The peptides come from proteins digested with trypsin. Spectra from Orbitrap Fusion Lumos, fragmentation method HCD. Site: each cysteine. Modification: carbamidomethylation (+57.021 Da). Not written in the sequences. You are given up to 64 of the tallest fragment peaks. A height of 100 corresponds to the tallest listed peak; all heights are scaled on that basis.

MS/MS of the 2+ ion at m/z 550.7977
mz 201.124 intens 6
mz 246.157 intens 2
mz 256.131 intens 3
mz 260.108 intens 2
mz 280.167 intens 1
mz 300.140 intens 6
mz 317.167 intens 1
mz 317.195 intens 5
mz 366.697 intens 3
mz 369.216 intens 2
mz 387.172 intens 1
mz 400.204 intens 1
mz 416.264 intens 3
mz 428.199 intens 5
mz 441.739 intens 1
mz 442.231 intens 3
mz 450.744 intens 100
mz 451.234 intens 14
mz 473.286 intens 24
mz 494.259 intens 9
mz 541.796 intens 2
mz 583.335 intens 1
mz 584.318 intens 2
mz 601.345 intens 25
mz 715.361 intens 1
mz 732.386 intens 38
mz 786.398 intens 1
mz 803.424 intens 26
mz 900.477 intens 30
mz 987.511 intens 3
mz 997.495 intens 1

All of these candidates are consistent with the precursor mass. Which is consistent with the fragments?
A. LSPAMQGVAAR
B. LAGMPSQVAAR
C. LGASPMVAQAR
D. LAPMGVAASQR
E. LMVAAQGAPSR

Answer: A

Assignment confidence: near certain
Ion assignments:
201.12: b2+
246.16: y2+
256.13: int. SPA
260.11: int. MQ
280.17: b3-H2O+
300.14: int. PAM
317.20: y3+
366.70: y7++
369.22: b4+
387.17: int. SPAM
416.26: y4+
428.20: int. PAMQ
442.23: y9-NH3++
450.74: y9++
473.29: y5+
494.26: y10++
541.80: prec-H2O++
584.32: y6-NH3+
601.35: y6+
715.36: y7-NH3+
732.39: y7+
786.40: y8-NH3+
803.42: y8+
900.48: y9+
987.51: y10+